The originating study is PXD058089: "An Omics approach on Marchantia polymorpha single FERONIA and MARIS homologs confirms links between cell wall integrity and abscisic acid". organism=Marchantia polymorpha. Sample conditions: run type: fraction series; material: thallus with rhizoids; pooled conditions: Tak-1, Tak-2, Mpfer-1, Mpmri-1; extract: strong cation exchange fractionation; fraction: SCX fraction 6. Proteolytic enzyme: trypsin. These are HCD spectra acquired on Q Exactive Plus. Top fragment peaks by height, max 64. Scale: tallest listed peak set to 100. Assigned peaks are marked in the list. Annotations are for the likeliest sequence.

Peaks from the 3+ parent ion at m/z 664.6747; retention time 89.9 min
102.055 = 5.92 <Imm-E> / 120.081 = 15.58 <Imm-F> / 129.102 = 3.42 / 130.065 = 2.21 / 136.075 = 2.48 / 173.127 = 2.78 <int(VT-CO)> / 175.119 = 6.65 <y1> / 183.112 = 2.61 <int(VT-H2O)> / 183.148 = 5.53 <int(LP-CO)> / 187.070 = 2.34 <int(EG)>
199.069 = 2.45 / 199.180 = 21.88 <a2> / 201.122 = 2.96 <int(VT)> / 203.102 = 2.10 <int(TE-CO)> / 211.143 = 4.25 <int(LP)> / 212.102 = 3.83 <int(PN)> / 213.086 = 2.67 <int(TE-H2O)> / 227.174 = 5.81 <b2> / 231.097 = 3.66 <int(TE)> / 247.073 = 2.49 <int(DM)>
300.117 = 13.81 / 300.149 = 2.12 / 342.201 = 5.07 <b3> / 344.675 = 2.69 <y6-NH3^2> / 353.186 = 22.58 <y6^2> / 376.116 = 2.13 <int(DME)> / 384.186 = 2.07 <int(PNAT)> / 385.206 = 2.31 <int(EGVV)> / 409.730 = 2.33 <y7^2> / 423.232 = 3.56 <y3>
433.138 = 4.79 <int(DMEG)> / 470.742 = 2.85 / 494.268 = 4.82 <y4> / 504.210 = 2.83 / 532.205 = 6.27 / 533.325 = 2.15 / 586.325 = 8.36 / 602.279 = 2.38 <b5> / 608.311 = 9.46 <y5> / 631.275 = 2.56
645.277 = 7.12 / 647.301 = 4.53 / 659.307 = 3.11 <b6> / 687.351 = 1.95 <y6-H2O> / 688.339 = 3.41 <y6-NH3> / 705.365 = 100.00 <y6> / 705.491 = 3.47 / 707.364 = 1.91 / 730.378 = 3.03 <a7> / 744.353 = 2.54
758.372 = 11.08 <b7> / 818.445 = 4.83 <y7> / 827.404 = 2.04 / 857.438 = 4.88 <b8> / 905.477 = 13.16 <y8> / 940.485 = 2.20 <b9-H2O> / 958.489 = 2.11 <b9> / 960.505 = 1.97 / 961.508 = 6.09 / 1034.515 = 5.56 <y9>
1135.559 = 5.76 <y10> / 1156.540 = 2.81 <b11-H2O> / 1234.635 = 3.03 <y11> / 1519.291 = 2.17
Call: LIDMEGVVTESLPNATFR (prob. 99%)
Modifications: none; Chemical formula: C87H142N22O29S; Theoretical neutral mass: 1991.0034 Da; Precursor mass error: -0.6 ppm; Explained intensity: 79%; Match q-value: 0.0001; Source protein: Translation initiation factor IF-1, chloroplastic (infA, A0A2Z6DT84); Position in protein: 6-23; Protein's organism: Marchantia polymorpha; Residues whose order the peaks leave open: M4-E5, T16-F17